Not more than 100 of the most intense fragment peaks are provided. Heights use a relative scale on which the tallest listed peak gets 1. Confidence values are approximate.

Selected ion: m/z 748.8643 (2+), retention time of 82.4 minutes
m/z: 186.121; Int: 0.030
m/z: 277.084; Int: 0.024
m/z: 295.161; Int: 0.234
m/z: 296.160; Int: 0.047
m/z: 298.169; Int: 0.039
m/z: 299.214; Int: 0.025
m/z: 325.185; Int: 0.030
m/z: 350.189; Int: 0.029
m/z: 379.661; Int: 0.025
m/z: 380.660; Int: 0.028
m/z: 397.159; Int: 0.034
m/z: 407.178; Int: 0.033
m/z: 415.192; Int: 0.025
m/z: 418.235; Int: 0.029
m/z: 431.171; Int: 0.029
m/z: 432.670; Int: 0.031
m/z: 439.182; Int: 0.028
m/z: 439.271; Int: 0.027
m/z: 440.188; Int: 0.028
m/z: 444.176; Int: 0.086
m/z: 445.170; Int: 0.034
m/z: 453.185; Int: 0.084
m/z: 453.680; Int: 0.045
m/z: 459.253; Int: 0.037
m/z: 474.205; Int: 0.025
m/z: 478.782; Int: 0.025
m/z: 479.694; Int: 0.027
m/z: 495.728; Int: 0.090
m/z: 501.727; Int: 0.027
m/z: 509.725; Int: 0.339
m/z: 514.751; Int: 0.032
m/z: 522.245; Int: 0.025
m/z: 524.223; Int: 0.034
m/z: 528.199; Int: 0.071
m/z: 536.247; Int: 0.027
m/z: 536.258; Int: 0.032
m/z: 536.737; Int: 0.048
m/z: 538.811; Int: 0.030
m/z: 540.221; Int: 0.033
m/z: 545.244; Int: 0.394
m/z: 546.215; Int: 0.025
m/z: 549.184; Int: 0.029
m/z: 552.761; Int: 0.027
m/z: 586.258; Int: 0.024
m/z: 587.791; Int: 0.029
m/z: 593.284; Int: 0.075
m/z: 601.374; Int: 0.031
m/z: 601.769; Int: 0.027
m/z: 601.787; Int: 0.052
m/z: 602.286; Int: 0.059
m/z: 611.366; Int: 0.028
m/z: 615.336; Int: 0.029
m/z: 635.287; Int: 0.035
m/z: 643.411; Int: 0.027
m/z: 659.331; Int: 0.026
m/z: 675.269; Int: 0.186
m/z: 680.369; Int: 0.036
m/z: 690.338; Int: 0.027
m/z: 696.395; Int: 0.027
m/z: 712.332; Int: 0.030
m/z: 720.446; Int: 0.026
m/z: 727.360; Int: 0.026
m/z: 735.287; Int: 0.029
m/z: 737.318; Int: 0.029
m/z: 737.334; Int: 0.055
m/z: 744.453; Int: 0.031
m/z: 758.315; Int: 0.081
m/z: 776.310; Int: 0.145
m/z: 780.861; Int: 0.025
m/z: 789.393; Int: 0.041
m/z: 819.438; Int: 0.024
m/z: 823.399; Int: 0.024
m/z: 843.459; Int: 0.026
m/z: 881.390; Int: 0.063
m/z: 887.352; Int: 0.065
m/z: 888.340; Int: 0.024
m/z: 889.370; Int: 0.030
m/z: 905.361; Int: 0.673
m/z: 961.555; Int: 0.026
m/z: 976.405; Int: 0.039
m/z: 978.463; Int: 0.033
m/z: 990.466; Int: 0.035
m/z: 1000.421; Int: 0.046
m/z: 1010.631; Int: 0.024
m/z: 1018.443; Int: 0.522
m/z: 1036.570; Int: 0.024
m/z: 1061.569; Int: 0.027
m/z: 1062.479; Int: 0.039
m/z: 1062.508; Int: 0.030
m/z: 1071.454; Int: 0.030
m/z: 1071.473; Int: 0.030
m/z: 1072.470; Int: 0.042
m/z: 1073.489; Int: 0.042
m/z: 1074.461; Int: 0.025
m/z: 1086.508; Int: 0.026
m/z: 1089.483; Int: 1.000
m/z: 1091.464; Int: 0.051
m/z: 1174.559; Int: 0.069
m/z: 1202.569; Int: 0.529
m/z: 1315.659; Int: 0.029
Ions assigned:
* 295.161 = y2
* 397.159 = b4
* 528.199 = b5
* 675.269 = b6
* 776.310 = b7
* 905.361 = b8
* 453.185 = b8^2+
* 1018.443 = b9
* 509.725 = b9^2+
* 1089.483 = b10
* 545.244 = b10^2+
* 1202.569 = b11
* 601.787 = b11^2+
* 1315.659 = b12
* 758.315 = b7-H2O
* 379.661 = b7-H2O^2+
* 887.352 = b8-H2O
* 444.176 = b8-H2O^2+
* 1000.421 = b9-H2O
* 1071.473 = b10-H2O
* 536.247 = b10-H2O^2+
* 602.286 = b11^2+ isotope
Plausible peptides:
1. AHMGMFTELAILY [0.99]
Modifications: none; Theoretical neutral mass: 1495.7203 Da; Precursor mass error: -4.2 ppm; Bond coverage: 9 of 12; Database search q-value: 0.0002; Observed mass: 1495.714 Da; Stretches of unproven order: A1-G4

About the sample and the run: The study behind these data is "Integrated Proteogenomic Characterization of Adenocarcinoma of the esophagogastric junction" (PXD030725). The analysed material came from Homo sapiens. Sample conditions: material: esophagogastric junction tissue. Proteins were digested with trypsin. Run on autoflex.